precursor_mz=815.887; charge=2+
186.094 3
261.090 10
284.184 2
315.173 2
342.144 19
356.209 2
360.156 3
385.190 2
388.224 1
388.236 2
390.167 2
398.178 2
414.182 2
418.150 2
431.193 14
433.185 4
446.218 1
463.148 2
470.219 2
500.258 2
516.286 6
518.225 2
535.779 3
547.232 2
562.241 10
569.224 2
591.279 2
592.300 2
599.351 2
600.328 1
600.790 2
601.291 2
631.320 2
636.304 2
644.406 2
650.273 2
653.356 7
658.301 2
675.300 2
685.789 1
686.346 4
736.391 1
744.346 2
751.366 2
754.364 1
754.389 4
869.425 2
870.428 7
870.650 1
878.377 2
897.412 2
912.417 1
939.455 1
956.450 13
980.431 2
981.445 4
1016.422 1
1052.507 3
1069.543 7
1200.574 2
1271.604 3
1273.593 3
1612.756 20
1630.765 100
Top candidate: EMVAMLSDTHQAAAR, 99%
Calculated mass: 1629.7603 Da
Cleavages seen: 11 of 14
From protein: Soluble lytic murein transglycosylase SdpA (sdpA, A0A0H3C7P1)
Protein positions: 224-238
Ion assignments:
186.094 3 unassigned
261.090 10 b2
284.184 2 unassigned
315.173 2 unassigned
342.144 19 b3-H2O
356.209 2 unassigned
360.156 3 b3
385.190 2 unassigned
388.224 1 unassigned
388.236 2 y4
390.167 2 unassigned
398.178 2 unassigned
414.182 2 unassigned
418.150 2 unassigned
431.193 14 b4
433.185 4 unassigned
446.218 1 unassigned
463.148 2 unassigned
470.219 2 y9-NH3++
500.258 2 unassigned
516.286 6 y5
518.225 2 unassigned
535.779 3 unassigned
547.232 2 unassigned
562.241 10 b5
569.224 2 unassigned
591.279 2 unassigned
592.300 2 unassigned
599.351 2 unassigned
600.328 1 unassigned
600.790 2 y11++
601.291 2 y11++ M+1
631.320 2 unassigned
636.304 2 y12++
644.406 2 unassigned
650.273 2 unassigned
653.356 7 y6
658.301 2 unassigned
675.300 2 unassigned
685.789 1 unassigned
686.346 4 unassigned
736.391 1 y7-H2O
744.346 2 b7-H2O
751.366 2 y14++
754.364 1 unassigned
754.389 4 y7
869.425 2 y8
870.428 7 unassigned
870.650 1 unassigned
878.377 2 unassigned
897.412 2 unassigned
912.417 1 unassigned
939.455 1 unassigned
956.450 13 y9
980.431 2 unassigned
981.445 4 unassigned
1016.422 1 unassigned
1052.507 3 y10-NH3
1069.543 7 y10
1200.574 2 y11
1271.604 3 y12
1273.593 3 unassigned
1612.756 20 unassigned
1630.765 100 parent

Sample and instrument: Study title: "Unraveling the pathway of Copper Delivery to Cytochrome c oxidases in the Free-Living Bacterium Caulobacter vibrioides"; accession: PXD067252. The sample was prepared from Caulobacter vibrioides NA1000. Recorded for this sample: strain: NA1000; material: whole cells. Digested with trypsin. Spectrometer: timsTOF Pro.